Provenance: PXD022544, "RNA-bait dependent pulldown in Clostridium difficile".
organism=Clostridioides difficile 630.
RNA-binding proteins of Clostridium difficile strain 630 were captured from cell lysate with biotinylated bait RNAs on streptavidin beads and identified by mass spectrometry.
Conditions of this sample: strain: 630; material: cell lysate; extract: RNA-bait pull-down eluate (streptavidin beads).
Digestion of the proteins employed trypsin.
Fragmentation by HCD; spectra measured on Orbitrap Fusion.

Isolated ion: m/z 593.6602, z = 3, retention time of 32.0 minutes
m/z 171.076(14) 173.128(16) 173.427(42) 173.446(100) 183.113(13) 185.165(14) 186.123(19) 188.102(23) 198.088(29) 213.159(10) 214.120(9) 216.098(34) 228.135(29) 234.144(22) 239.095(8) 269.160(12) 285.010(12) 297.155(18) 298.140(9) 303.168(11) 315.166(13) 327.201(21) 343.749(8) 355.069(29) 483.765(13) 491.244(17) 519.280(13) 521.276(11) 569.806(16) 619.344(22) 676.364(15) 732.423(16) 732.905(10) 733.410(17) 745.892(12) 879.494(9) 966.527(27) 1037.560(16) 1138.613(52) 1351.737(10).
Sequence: NTVLNVTASFLKQESK
Certainty: very strong, 99%
Close rivals: none
Modifications: none
Elemental formula: C78H131N21O26
Mass error: +0.8 ppm
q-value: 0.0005
Species: Clostridioides difficile
Observed mass: 1777.959 Da
Residues the ladder does not order: N1-T2, N5-V6, Q13-E14, S15-K16
Fragment ions:
234.144 y2
491.244 y4
619.344 y5
732.423 y6
879.494 y7
966.527 y8
483.765 y8²⁺
1037.560 y9
519.280 y9²⁺
1138.613 y10
569.806 y10²⁺
1351.737 y12
676.364 y12²⁺
732.905 y13²⁺
216.098 b2
315.166 b3
198.088 b2-H2O
297.155 b3-H2O
298.140 b3-NH3
188.102 a2
185.165 internal VL-CO
186.123 internal NV-CO
213.159 internal VL
214.120 internal NV
228.135 internal LN
327.201 internal VLN
733.410 y13²⁺ M+1